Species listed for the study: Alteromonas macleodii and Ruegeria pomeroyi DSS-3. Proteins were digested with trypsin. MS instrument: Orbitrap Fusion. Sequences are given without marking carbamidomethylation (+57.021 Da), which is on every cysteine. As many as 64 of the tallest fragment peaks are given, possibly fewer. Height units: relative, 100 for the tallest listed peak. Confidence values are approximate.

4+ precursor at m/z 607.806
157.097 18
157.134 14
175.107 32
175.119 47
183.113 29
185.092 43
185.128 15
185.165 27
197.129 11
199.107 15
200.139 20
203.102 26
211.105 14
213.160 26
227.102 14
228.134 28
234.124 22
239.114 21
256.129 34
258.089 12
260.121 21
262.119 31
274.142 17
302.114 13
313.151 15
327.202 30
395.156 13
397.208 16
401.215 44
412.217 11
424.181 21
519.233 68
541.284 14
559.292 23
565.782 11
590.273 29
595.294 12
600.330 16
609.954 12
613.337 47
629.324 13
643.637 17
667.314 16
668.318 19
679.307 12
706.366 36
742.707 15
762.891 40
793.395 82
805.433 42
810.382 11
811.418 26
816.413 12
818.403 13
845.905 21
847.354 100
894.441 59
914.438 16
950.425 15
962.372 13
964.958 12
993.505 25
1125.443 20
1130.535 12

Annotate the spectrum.
y1 (175.119); y3 (401.215); y5 (595.294); y7 (793.395); y7^2 (397.208); y8 (894.441); y9 (993.505); y10^2 (565.782); y14^2 (810.382); y15^2 (845.905); y16^2 (914.438); y16^3 (609.954); y17^2 (964.958); y17^3 (643.637); y20^3 (742.707); b2 (203.102); b3 (274.142); b15^2 (818.403); y6-NH3 (679.307); b2-H2O (185.092); b3-H2O (256.129); a2 (175.107)

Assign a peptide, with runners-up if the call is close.
TTALITHADCLTHVTPTGHPER
Match confidence: firm